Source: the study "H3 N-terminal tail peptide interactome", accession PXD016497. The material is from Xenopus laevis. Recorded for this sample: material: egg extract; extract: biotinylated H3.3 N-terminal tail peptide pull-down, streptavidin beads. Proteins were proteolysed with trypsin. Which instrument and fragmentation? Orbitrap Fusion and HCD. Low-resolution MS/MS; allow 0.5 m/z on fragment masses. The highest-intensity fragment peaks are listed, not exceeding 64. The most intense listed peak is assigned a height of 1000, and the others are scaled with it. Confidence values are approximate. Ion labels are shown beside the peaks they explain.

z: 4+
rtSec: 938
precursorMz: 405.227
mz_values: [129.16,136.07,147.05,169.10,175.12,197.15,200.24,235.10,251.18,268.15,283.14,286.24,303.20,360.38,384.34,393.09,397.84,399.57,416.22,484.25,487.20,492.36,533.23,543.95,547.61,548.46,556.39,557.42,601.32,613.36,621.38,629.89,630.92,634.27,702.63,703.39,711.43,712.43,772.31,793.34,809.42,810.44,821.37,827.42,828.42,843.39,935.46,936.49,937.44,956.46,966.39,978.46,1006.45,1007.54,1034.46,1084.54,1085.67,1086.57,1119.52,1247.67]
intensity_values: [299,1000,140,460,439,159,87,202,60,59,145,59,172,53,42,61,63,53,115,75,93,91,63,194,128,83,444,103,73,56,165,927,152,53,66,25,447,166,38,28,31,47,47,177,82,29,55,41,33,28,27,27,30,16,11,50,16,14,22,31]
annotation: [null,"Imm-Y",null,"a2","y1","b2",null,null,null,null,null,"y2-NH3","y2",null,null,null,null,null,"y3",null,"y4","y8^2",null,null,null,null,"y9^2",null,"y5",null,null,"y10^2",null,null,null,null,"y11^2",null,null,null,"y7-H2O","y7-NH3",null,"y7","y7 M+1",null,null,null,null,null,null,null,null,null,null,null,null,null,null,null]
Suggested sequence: PVYFQRPENALKR
Probability correct: 99%
Modifications: none
Formula: C74H116N22O19
Matched intensity: 61%
Cleavages seen: 10 of 12
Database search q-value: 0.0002
Residues the ladder does not order: P1-V2, P7-E8